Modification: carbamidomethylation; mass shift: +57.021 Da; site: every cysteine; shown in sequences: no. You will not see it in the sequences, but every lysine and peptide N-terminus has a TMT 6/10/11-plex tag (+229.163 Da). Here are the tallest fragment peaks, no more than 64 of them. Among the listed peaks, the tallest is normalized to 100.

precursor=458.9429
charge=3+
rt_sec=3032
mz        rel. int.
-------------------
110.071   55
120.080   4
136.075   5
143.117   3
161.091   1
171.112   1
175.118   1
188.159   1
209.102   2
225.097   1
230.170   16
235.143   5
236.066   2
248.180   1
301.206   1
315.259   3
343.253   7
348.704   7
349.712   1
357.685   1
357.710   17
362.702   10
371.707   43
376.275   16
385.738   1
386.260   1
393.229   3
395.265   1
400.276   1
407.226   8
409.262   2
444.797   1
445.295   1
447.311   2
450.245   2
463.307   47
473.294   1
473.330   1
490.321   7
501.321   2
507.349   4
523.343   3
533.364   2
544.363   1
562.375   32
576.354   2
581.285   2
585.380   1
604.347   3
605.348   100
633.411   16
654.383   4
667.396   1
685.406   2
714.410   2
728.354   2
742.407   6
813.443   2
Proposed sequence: LFDHAVSK
Posterior probability: 99%
Mods: only the fixed ones; Theoretical neutral mass: 1373.8073 Da; Share of listed intensity explained: 81%; Bond coverage: 7 of 7; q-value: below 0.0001; Stretches of unproven order: none
Peak assignments: b3 = 605.348, immonium H = 110.071, y2 = 463.307, b4^2 = 371.707, y3 = 562.375, y4 = 633.411, intact tag = 230.170, y1 = 376.275, b4-18^2 = 362.702, b5^2 = 407.226, b1 = 343.253, b2 = 490.321, b4 = 742.407, immonium F = 120.080, a1 = 315.259, internal-AV-28 = 143.117, a4 = 714.410, b5 = 813.443, internal-HA = 209.102, internal-AV = 171.112, y2-18 = 445.295, y5^2 = 385.738, y3-18 = 544.363

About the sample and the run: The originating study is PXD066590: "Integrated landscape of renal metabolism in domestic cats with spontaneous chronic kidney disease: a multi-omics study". Origin (species): Felis catus. Conditions of this sample: material: kidney cortex. Digestion: trypsin. The experiment used Orbitrap Fusion Lumos as its mass spectrometer.